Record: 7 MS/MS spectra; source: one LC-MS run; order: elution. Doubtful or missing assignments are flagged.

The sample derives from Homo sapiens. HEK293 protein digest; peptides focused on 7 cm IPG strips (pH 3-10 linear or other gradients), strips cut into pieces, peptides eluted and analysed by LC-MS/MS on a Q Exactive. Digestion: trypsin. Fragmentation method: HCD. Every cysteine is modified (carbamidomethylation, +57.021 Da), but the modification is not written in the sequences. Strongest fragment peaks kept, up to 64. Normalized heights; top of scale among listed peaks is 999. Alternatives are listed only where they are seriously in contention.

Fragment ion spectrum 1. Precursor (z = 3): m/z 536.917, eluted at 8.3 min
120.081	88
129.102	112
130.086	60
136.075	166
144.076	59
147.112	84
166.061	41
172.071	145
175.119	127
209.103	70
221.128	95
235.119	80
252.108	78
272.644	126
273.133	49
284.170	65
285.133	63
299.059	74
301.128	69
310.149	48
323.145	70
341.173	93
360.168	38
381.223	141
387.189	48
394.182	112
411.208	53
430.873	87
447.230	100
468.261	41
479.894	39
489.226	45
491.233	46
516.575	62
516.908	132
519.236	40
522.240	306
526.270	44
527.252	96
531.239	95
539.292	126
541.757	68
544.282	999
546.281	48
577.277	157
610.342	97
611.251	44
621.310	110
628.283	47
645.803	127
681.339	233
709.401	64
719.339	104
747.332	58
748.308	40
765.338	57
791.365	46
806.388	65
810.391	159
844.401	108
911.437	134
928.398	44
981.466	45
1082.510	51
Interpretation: [Carbamyl]-QFHATHYHPSNAR
P(correct): 0.99
Other candidates: -
Assigned peaks: {"120.08": "immonium F", "136.08": "immonium Y", "144.08": "a1", "172.07": "b1", "175.12": "y1", "209.10": "internal-HA", "235.12": "internal-HP", "272.64": "y5++", "285.13": "internal-FH", "301.13": "b2-H2O", "310.15": "internal-HAT", "341.17": "y6++", "430.87": "y11+++", "447.23": "y4", "479.89": "y12+++", "491.23": "y8++", "526.27": "y5-H2O", "527.25": "y5-NH3", "531.24": "p-NH3+++", "541.76": "y9++", "544.28": "y5", "577.28": "y10++", "611.25": "b5-NH3", "628.28": "b5", "645.80": "y11++", "681.34": "y6", "719.34": "y12++", "747.33": "b6-H2O", "748.31": "b6-NH3", "765.34": "b6", "844.40": "y7", "928.40": "b7", "981.47": "y8", "1082.51": "y9"}

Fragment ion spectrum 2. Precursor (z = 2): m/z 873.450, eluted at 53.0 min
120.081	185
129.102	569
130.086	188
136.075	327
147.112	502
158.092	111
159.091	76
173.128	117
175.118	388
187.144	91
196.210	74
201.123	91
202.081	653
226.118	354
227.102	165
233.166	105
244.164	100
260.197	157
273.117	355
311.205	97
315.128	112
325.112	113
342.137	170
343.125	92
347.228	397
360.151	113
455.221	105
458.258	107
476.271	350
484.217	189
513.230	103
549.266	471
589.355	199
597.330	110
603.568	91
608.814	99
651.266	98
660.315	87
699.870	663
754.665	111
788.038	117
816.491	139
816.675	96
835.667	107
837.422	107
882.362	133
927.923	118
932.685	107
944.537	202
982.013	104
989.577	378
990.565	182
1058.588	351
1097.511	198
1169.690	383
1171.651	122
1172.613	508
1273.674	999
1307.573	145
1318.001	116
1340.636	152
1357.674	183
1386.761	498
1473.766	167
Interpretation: SNASLTNNQNLIQ[Deamidated]SLK
P(correct): 0.99
Other candidates: -
Assigned peaks: {"129.10": "y1-H2O", "130.09": "y1-NH3", "147.11": "y1", "173.13": "internal-SL-CO", "201.12": "internal-SL", "202.08": "b2", "260.20": "y2", "273.12": "b3", "342.14": "b4-H2O", "343.13": "b4-NH3", "347.23": "y3", "360.15": "b4", "455.22": "b5-H2O", "458.26": "y4-H2O", "476.27": "y4", "589.36": "y5", "816.49": "y7", "944.54": "y8", "1058.59": "y9", "1172.61": "y10", "1273.67": "y11", "1386.76": "y12", "1473.77": "y13"}

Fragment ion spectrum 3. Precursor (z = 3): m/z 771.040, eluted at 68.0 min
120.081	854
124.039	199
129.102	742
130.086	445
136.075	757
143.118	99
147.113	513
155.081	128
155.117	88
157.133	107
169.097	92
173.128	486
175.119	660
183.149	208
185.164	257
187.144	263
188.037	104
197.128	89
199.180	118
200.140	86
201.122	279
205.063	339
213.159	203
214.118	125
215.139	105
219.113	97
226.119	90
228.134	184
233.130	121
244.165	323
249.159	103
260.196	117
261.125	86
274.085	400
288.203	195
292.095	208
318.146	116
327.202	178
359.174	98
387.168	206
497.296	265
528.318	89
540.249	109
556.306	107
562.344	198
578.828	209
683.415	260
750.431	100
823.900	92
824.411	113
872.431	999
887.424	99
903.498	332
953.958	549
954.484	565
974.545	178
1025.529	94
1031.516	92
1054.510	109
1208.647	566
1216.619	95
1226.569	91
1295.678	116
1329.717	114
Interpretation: GM[Oxidation]SIYPGYMSPHAGYPAGGLLR
P(correct): 0.90
Other candidates: -
Assigned peaks: {"136.08": "immonium Y", "175.12": "y1", "205.06": "b2", "226.12": "internal-PAG", "228.13": "internal-GGL", "274.09": "b3-H2O", "288.20": "y2", "292.10": "b3", "318.15": "internal-YPG", "387.17": "b4-H2O", "556.31": "y11++", "683.42": "y7", "823.90": "y16++", "872.43": "y17++", "903.50": "y9", "953.96": "y18++", "974.55": "y10", "1208.65": "y12", "1295.68": "y13"}

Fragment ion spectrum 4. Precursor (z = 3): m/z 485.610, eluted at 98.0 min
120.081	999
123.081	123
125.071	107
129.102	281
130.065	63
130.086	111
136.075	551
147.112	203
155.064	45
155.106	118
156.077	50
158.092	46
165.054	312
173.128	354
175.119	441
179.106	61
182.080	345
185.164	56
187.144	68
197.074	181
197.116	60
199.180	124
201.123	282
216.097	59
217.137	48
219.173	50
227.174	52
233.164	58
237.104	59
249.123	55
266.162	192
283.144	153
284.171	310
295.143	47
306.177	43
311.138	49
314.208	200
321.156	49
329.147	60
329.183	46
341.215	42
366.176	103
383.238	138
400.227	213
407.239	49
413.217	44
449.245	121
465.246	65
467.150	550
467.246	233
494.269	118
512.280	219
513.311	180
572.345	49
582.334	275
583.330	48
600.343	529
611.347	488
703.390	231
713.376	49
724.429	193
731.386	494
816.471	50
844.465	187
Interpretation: [Carbamyl]-RSLLSMLVEVHK
P(correct): 0.99
Other candidates: -
Assigned peaks: {"129.10": "y1-H2O", "130.09": "y1-NH3", "147.11": "y1", "284.17": "y2", "306.18": "y5++", "314.21": "internal-SLL", "366.18": "internal-EVH", "383.24": "y3", "400.23": "b3", "465.25": "internal-VEVH", "494.27": "y4-H2O", "512.28": "y4", "513.31": "b4", "572.35": "a5", "582.33": "b5-H2O", "600.34": "b5", "611.35": "y5", "703.39": "a6", "713.38": "b6-H2O", "724.43": "y6", "731.39": "b6", "816.47": "a7", "844.47": "b7"}

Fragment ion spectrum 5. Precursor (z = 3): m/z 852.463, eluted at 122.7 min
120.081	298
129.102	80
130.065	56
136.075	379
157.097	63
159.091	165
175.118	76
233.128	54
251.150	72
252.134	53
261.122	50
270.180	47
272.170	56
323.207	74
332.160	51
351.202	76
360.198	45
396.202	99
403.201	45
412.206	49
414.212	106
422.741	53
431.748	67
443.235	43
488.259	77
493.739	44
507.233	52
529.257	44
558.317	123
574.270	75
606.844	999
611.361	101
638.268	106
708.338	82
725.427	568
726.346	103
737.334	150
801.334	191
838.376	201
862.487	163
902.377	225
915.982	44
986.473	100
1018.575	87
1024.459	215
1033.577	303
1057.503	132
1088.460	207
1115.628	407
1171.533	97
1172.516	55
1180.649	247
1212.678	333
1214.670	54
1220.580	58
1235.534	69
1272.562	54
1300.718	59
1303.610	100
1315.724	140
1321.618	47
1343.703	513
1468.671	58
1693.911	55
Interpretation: [Carbamyl]-LLQGRPPLDFYPPGVHPSGLVPR
P(correct): 0.99
Other candidates: -
Assigned peaks: {"120.08": "immonium F", "129.10": "a1", "136.08": "immonium Y", "157.10": "b1", "175.12": "y1", "233.13": "internal-YP-CO", "252.13": "internal-PPG", "261.12": "internal-YP", "270.18": "b2", "272.17": "y2", "351.20": "internal-PPGV", "422.74": "y8-H2O++", "431.75": "y8++", "488.26": "internal-PPGVH", "558.32": "y11++", "606.84": "y12++", "611.36": "b5", "725.43": "y7", "862.49": "y8", "915.98": "b16++", "1018.58": "y10", "1033.58": "b9", "1115.63": "y11", "1180.65": "b10", "1212.68": "y12", "1343.70": "b11", "1693.91": "b15"}

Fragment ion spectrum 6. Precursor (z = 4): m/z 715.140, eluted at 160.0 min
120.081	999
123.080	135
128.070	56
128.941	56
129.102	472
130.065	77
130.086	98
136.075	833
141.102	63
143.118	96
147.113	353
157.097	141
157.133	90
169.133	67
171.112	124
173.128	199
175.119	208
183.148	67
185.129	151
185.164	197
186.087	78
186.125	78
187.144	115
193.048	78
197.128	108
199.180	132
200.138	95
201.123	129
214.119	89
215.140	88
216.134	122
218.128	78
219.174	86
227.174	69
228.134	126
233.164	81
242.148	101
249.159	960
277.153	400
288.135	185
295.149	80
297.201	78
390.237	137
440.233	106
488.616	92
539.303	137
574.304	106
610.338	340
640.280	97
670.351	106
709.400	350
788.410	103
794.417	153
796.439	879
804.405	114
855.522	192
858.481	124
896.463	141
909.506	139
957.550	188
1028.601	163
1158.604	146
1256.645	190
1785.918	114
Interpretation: LYLVSQGRFPLVNLTDMLSVAVQHR picked at isotope +1
P(correct): 0.50
Other candidates: LYLVSQ[Deamidated]GRFPLVNLTDMLSVAVQHR 0.20; LYLVSQGRFPLVN[Deamidated]LTDMLSVAVQHR 0.20
Assigned peaks under the best match: {"120.08": "immonium F", "136.08": "immonium Y", "143.12": "internal-VA-CO", "171.11": "internal-VA", "173.13": "internal-LS-CO", "175.12": "y1", "186.09": "internal-QG", "186.13": "internal-VN-CO", "187.14": "internal-LT-CO", "197.13": "internal-LT-H2O", "200.14": "internal-NL-CO", "201.12": "internal-LS", "214.12": "internal-VN", "215.14": "internal-LT", "228.13": "internal-NL", "249.16": "a2", "277.15": "b2", "295.15": "y2-NH3", "390.24": "b3", "440.23": "y3", "539.30": "y4", "610.34": "y5", "709.40": "y6", "796.44": "y7", "1256.65": "y11"}

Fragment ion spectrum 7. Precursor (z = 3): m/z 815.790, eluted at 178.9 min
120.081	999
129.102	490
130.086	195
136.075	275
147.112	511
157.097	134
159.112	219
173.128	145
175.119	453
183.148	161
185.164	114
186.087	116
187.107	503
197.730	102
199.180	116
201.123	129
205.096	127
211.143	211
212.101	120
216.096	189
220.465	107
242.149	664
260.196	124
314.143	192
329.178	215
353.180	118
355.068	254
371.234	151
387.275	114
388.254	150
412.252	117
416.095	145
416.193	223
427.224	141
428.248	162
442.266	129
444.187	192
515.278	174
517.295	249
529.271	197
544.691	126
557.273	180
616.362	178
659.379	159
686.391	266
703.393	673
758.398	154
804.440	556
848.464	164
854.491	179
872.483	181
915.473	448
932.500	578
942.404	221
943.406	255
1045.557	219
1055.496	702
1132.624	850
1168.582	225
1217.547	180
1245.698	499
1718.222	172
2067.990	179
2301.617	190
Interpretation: SVLQSPLFSQILSLQTSVQ[Deamidated]QLK
P(correct): 0.95
Other candidates: -
Assigned peaks: {"120.08": "immonium F", "129.10": "y1-H2O", "130.09": "y1-NH3", "147.11": "y1", "159.11": "a2", "173.13": "internal-LS-CO", "183.15": "internal-PL-CO", "187.11": "b2", "201.12": "internal-LS", "211.14": "internal-PL", "216.10": "internal-QS", "242.15": "internal-LQ", "260.20": "y2", "329.18": "internal-LQS", "388.25": "y3", "428.25": "b4", "442.27": "internal-SQIL", "515.28": "b5", "517.30": "y4", "616.36": "y5", "703.39": "y6", "804.44": "y7", "872.48": "b8", "915.47": "y8-NH3", "932.50": "y8", "1132.62": "y10", "1245.70": "y11"}